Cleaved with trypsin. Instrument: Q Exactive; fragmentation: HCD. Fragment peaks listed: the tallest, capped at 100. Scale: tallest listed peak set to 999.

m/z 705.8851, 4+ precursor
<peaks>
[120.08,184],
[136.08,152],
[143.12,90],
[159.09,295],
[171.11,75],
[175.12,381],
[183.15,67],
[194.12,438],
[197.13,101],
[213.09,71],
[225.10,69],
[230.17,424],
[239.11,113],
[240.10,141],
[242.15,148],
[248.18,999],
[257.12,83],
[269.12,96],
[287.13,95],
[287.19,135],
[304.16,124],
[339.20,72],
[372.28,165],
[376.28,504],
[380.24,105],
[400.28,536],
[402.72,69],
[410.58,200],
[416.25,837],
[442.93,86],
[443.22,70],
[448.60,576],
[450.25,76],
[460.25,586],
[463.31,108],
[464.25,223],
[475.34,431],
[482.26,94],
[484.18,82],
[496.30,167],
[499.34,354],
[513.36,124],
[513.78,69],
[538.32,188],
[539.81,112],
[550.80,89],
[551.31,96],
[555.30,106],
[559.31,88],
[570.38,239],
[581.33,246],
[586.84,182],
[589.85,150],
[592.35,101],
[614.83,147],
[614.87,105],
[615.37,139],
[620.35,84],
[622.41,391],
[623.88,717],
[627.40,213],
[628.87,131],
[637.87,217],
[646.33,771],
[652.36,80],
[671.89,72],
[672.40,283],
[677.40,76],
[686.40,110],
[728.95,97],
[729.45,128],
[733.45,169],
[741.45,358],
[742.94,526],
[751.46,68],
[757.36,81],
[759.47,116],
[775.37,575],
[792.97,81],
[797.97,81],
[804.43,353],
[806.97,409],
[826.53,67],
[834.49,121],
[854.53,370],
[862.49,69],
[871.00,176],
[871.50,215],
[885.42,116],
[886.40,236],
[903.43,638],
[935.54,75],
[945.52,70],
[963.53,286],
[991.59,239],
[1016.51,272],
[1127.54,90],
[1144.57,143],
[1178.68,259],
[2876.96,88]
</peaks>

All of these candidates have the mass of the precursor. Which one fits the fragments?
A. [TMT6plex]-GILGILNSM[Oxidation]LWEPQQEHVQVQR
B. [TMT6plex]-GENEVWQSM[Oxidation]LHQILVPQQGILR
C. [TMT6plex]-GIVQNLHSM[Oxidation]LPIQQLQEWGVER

Best fit: C
Count of matched b and y ions: 5 for A, 2 for B and 17 for C.

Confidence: 90%
Fragment matches: y1 175.12, y2 304.16, y4 460.25, y5 646.33, y6 775.37, y7 903.43, y8 1016.51, y9 1144.57, b1 287.19, b2 400.28, b3 499.34, b4 627.40, b5 741.45, b6 854.53, b7 991.59, b7++ 496.30, b8++ 539.81, y2-NH3 287.13, y4-NH3 443.22, y6-H2O 757.36, y7-H2O 885.42, y7-NH3 886.40, y9-NH3 1127.54, a2 372.28, a6 826.53, int(PIQ) 339.20, Imm-W 159.09, tag ion 230.17